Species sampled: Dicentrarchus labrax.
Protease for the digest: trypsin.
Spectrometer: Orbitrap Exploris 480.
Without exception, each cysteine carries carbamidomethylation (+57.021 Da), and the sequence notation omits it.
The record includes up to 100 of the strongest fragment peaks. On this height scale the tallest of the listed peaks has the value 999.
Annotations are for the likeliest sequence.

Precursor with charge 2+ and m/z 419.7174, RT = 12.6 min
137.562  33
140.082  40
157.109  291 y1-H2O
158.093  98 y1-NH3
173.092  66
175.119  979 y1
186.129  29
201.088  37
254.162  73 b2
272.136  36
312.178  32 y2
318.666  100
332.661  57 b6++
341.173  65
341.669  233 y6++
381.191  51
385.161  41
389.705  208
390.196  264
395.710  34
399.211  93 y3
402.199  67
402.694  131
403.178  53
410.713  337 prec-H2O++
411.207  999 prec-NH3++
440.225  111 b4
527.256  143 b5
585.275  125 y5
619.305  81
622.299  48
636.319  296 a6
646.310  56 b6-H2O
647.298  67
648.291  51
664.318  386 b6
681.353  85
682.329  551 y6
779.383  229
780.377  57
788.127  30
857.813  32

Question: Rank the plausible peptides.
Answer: {"RPGESHR": "99%"}